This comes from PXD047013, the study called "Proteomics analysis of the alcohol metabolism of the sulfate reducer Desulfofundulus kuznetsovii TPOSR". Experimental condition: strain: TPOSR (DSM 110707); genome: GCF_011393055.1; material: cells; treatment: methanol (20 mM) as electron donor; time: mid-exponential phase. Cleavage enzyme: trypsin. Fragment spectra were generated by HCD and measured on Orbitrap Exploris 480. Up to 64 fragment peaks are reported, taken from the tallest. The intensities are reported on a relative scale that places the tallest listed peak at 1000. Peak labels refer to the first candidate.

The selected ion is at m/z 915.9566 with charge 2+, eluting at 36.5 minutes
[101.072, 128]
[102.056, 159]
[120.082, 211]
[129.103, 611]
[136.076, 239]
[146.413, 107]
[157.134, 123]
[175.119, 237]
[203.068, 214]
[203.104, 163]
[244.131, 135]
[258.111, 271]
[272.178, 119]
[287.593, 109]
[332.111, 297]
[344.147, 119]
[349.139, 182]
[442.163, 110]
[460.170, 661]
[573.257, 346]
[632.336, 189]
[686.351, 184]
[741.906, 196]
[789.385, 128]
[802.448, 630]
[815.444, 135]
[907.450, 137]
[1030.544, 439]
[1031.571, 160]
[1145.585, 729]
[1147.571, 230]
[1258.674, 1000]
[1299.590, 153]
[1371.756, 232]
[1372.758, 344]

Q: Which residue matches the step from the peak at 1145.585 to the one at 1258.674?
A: Gap of 113.089 observed, consistent with residue mass 113.084 for leucine or isoleucine (L/I).

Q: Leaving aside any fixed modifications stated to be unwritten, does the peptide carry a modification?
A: Modifications to report: none.

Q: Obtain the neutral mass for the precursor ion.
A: A neutral mass of 1829.899 Da follows from (m/z − 1.00728) × 2.

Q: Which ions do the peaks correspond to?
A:
175.119	y1 +R
632.336	y5
802.448	y7 +GI
1145.585	y10 +DDL
1258.674	y11 +L
1371.756	y12 +I
203.068	b2 +SD
332.111	b3 +E
460.170	b4 +Q
573.257	b5 +I
741.906	y13-NH3++
442.163	b4-H2O
907.450	precursor-NH3++
258.111	internal EQ
344.147	internal LDD
101.072	immonium Q
102.056	immonium E
1372.758	y12 13C

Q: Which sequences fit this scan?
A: SDEQILDDLGIEEAKR (strong, 90%)

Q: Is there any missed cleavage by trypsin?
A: n = 1; after K15.

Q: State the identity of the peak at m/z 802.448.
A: What appears at m/z 802.448 is y7, namely the last 7 residues (GIEEAKR), charge 1+.

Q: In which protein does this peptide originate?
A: Polyribonucleotide nucleotidyltransferase (pnp, A0A1M6B5I4, Desulfofundulus thermosubterraneus), residues 371 to 386.